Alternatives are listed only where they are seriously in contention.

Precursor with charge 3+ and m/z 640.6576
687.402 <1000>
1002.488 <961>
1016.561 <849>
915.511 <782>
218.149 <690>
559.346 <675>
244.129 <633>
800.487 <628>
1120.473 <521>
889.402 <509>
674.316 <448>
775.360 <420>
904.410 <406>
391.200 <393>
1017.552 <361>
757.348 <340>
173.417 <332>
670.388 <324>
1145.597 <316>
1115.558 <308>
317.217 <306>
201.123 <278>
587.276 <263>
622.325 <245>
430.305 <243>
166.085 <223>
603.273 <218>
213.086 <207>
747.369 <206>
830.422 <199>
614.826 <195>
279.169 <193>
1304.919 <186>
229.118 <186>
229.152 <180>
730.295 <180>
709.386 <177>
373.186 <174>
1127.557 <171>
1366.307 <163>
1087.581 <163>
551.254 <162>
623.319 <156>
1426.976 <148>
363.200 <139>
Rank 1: GK(cm)FPDATETDLQELVAK (moderate)
Fragment assignments:
218.15: y2
317.22: y3
430.31: y4
559.35: y5
687.40: y6
800.49: y7
915.51: y8
1016.56: y9
1145.60: y10
244.13: b2
391.20: b3
603.27: b5
674.32: b6
775.36: b7
904.41: b8
1120.47: b10
201.12: y2-NH3
670.39: y6-NH3
614.83: y11-H2O++
830.42: y15-NH3++
373.19: b3-H2O
757.35: b7-H2O
363.20: a3
747.37: a7
213.09: PD internal
229.12: DL internal

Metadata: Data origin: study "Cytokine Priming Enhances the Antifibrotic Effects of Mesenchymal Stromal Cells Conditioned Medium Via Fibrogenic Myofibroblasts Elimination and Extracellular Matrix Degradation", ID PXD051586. Source species: Homo sapiens. Experimental condition: strain: adipose-derived mesenchymal stromal cells; material: conditioned medium; treatment: none (resting); extract: proteins retained on 3 kDa filter. Proteins were subjected to digestion with trypsin. Spectra from Orbitrap Fusion.